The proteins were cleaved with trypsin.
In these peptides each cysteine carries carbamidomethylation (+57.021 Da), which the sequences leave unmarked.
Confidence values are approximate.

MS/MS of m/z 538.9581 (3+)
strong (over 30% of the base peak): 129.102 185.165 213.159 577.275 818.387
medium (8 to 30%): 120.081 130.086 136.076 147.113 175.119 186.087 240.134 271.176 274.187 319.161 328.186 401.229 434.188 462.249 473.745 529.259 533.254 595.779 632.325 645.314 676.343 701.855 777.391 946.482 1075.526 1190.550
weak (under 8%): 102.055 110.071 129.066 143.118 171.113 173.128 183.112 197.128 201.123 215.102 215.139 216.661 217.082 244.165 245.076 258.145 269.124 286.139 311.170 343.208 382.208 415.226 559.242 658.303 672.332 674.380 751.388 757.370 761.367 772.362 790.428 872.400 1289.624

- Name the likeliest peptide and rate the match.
  IVIVDEKGEVVDGDK
Confidence: 99%

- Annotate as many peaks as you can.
  102.055 imm(E)
129.102 y(1)-18
130.086 y(1)-17
147.113 y(1)
185.165 a(2)
213.159 b(2)
215.102 VD internal
217.082 DE-28 internal
240.134 EK-18 internal
245.076 DE internal
258.145 EK internal
286.139 GEV internal
319.161 y(3)
328.186 IVD internal
434.188 y(4)
473.745 y(9)^2
529.259 y(10)-18^2
533.254 y(5)
595.779 y(11)^2
632.325 y(6)
645.314 y(12)^2
701.855 y(13)^2
751.388 y(14)^2
761.367 y(7)
818.387 y(8)
946.482 y(9)
1075.526 y(10)
1190.550 y(11)
1289.624 y(12)